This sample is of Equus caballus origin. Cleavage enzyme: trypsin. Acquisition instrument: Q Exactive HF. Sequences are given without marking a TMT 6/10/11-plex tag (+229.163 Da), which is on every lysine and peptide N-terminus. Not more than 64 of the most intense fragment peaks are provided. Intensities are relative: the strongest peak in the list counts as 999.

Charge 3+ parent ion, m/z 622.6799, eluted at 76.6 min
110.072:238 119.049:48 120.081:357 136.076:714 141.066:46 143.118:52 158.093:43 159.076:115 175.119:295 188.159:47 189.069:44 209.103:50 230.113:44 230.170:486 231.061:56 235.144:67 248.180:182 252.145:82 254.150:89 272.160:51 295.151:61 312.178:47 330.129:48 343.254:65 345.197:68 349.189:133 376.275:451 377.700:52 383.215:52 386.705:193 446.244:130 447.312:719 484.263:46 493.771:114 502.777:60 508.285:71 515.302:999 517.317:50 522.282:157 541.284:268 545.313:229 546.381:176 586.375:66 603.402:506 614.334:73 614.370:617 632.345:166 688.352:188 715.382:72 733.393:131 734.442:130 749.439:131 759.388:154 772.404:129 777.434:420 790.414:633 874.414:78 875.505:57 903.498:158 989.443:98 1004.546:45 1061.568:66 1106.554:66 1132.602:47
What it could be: {"DTVSTGLTGAMGVAK": 0.99}
Monoisotopic mass: 1865.0334 Da | Precursor mass error: -8.3 ppm | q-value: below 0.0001 | Protein: Perilipin-4 (PLIN4, A0A3Q2LFC7) | Measured neutral mass: 1865.018 Da | Order not fixed by the main ion series: none
Ions assigned: int TGA 230.113, intact tag 230.170, int TGL-H2O 254.150, int TGL 272.160, b1 345.197, y1 376.275, b2 446.244, y2 447.312, a3 517.317, b3 545.313, y3 546.381, y4-NH3 586.375, y4 603.402, b4-H2O 614.334, b4 632.345, b5-H2O 715.382, b5 733.393, y5 734.442, b6-H2O 772.404, b6 790.414, a7 875.505, b7 903.498, b8 1004.546, b9 1061.568, b10 1132.602